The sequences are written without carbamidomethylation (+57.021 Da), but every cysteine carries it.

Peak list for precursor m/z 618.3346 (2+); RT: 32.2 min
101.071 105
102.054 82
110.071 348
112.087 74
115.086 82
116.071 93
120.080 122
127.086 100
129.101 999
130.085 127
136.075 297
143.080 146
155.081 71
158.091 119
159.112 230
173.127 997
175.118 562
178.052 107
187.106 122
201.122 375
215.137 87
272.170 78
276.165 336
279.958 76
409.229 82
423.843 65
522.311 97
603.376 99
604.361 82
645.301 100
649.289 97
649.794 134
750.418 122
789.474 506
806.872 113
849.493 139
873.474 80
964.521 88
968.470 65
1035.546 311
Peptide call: TVADVEVLHPR
Confidence: secure
Modified residues: none; Theoretical neutral mass: 1234.6670 Da; Share of listed intensity explained: 44%; Cleavages seen: 7 of 10; Taxon: Streptomyces coelicolor; Residues the ladder does not order: T1-V2, A3-D4, E6-V7
Marked peaks:
| m/z | ion |
|---|---|
| 173.127 | a2 |
| 175.118 | y1 |
| 201.122 | b2 |
| 110.071 | immonium H |
| 1035.546 | y9 |
| 849.493 | y7 |
| 750.418 | y6 |
| 158.091 | y1-17 |
| 522.311 | y4 |
| 102.054 | immonium E |
| 409.229 | y3 |
| 604.361 | y5-17 |
| 272.170 | y2 |
| 112.087 | immonium R-17 |

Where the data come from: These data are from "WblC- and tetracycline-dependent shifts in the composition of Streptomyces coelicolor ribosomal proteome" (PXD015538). The sample under study is from Streptomyces coelicolor A3(2). Recorded for this sample: strain: A3(2); material: 70S ribosome fraction; genotype: wild type; treatment: untreated. For digestion, trypsin was used. Fragmentation: HCD; instrument: Q Exactive.